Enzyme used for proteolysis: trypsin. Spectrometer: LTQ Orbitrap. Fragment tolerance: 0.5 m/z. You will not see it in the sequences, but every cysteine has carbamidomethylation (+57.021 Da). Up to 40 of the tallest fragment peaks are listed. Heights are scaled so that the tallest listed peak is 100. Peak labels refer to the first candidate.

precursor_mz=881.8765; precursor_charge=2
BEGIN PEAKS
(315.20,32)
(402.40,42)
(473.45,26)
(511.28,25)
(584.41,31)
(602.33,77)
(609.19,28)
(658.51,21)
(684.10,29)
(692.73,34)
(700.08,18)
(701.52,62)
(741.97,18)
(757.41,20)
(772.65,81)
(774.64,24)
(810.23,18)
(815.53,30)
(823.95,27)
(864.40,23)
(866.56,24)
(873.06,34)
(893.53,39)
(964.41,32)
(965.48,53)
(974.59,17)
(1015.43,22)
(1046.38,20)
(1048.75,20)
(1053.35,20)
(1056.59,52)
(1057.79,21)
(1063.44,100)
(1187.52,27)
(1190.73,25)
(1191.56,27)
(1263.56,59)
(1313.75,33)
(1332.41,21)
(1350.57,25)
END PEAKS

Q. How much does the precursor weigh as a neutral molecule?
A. Mass (neutral) 1761.738 Da, computed as (m/z − 1.00728) × 2.

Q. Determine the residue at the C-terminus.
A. Lysine, K.

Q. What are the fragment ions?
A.
315.20  y3 +PAK
402.40  y4 +S
473.45  y5 +A
602.33  y6 +E
701.52  y7 +V
772.65  y8 +A
1056.59  y11 +GNL
1187.52  y12 +M
741.97  y15++ +AGS[Phospho]
1313.75  y14-H3PO4
609.19  b6-H3PO4
893.53  b9-H3PO4
964.41  b10-H3PO4
1063.44  b11-H3PO4
1263.56  b13-H3PO4
1350.57  b14-H3PO4
873.06  precursor-H2O++
1057.79  y11 isotope

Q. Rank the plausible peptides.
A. S[Phospho]LAGS[Phospho]MGNLAVEASPAK 99%

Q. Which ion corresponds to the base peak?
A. m/z 1063.44 = b11-H3PO4; the first 11 residues (SLAGSMGNLAV), charge 1+ after loss of phosphoric acid.

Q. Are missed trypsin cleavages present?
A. None were missed.

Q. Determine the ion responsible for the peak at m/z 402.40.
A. At m/z 402.40: y4, corresponding to the last 4 residues (SPAK), charge 1+.